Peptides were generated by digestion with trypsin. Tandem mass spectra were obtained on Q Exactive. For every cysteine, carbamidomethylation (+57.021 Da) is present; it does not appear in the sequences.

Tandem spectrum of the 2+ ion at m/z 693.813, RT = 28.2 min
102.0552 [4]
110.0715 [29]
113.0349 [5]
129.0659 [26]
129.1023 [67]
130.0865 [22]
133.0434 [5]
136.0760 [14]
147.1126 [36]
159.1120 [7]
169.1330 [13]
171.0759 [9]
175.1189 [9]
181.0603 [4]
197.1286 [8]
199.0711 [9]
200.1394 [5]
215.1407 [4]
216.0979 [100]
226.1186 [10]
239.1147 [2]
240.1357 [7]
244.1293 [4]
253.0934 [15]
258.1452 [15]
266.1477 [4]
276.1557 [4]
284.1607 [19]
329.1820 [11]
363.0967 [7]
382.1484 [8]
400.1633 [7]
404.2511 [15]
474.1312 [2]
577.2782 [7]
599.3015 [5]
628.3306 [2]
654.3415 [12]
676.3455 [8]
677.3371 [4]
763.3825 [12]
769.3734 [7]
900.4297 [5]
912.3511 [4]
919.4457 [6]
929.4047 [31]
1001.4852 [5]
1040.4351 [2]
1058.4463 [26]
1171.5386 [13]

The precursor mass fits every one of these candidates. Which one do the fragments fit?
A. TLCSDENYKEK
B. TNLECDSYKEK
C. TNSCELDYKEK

Best fit: B
b and y ions that find a matching peak: 4 for A, 10 for B and 5 for C.

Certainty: 0.99
Peak identities: y1 (147.1126); y2 (276.1557); y3 (404.2511); y5 (654.3415); y6 (769.3734); y7 (929.4047); y8 (1058.4463); y9 (1171.5386); b2 (216.0979); b3 (329.1820); y1-H2O (129.1023); y1-NH3 (130.0865); y2-H2O (258.1452); y8-H2O (1040.4351); b2-NH3 (199.0711); internal CDS (363.0967); imm. E (102.0552); imm. C(cam) (133.0434); imm. Y (136.0760)